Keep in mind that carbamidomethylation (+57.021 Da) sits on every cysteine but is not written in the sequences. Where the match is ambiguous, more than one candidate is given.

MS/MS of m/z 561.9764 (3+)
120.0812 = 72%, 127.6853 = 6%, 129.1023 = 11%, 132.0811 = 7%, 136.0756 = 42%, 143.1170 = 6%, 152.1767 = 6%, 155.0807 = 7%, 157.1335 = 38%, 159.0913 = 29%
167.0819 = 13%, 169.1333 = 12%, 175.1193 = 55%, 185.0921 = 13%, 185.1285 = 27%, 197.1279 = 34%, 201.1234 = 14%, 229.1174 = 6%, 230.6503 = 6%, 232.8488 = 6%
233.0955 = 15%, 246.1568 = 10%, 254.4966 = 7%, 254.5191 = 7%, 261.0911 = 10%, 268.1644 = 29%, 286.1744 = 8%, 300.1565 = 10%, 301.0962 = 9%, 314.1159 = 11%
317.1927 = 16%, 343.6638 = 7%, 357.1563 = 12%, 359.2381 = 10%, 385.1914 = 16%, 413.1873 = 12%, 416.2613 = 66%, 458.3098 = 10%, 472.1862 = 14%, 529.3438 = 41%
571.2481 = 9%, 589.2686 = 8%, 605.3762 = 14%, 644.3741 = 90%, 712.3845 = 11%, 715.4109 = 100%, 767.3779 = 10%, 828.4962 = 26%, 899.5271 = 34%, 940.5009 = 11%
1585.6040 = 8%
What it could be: {"EMAVSAPVAIADIVAAR": "99%"}
Modifications: none | Molecular formula: C73H126N20O23S | Calculated monoisotopic mass: 1682.9025 Da | Precursor error: +2.9 ppm | Explained intensity: 64% | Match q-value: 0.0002 | Protein: Protein FAM98A (NEMVEDRAFT_v1g212843, A7SIL8) | Measured neutral mass: 1682.907 Da | Residues the ladder does not order: E1-M2, A3-A6, P7-V8
Fragment annotation: y7 at 715.41; y6 at 644.37; y4 at 416.26; y1 at 175.12; y5 at 529.34; int(AI-28) at 157.13; int(PV) at 197.13; y9 at 899.53; int(APV) at 268.16; int(AI) at 185.13; y8 at 828.50; y3 at 317.19; a2 at 233.10; int(DI-28) at 201.12; int(PV-28) at 169.13; b4-18 at 413.19; b3-18 at 314.12; int(IAD) at 300.16; b8-18 at 767.38; y2 at 246.16; b2 at 261.09; b6 at 589.27; int(DI) at 229.12

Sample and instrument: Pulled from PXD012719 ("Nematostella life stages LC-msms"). Species: Nematostella vectensis. Proteins were digested with trypsin. Fragmentation was carried out by HCD, with Q Exactive as the instrument.